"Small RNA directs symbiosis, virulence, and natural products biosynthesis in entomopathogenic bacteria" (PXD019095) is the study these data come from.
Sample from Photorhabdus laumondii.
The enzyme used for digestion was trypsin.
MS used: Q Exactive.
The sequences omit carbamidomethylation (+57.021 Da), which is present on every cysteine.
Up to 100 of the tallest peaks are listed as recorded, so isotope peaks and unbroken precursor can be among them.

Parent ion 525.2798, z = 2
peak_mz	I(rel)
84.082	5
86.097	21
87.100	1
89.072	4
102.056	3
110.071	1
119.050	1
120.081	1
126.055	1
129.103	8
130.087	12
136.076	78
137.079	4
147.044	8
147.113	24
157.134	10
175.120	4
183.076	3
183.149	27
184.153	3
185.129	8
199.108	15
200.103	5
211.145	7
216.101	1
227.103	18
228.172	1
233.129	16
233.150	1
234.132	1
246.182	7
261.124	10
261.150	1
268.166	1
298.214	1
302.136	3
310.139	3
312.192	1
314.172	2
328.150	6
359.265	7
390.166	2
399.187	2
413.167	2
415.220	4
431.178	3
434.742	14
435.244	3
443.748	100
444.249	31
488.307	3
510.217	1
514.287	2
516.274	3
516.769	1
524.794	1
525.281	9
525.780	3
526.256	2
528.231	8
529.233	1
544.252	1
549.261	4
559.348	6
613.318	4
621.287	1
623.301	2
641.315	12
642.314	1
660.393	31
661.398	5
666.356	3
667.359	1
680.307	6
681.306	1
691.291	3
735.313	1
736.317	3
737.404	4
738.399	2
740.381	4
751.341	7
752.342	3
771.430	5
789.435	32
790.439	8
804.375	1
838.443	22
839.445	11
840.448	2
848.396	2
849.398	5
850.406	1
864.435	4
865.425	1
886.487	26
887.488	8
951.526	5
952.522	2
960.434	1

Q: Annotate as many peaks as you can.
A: immonium K-NH3 = 84.082, immonium L/I = 86.097, immonium L/I M+1 = 87.100, immonium E = 102.056, y1-H2O = 129.103, y1-NH3 = 130.087, immonium Y = 136.076, immonium Y M+1 = 137.079, y1 = 147.113, internal PE-CO = 199.108, internal PE = 227.103, y2-H2O = 228.172, a2 = 233.129, a2 M+1 = 234.132, y2 = 246.182, b2 = 261.124, internal ETA = 302.136, internal PET-H2O = 310.139, internal AEL = 314.172, internal PET = 328.150, y3 = 359.265, b3 = 390.166, internal PETA = 399.187, internal TAEL = 415.220, internal ETAE = 431.178, y8-H2O++ = 434.742, y8-H2O++ M+1 = 435.244, y8++ = 443.748, y8++ M+1 = 444.249, y4 = 488.307, precursor-H2O++ = 516.274, precursor-NH3++ = 516.769, precursor++ = 525.281, precursor++ M+1 = 525.780, internal PETAE = 528.231, internal PETAE M+1 = 529.233, y5 = 559.348, internal PETAEL = 641.315, internal PETAEL M+1 = 642.314, y6 = 660.393, y6 M+1 = 661.398, b6 = 691.291, y7-H2O = 771.430, y7 = 789.435, y7 M+1 = 790.439, b7 = 804.375, y8 = 886.487, y8 M+1 = 887.488

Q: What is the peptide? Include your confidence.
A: YPETAELVK [firm]
Apparently also in the isolation window: AIIAMTESGR [z=2] - y1 = 175.120, b2 = 185.129, b3 = 298.214, y5 = 549.261, y6 = 680.307, y7 = 751.341, y8 = 864.435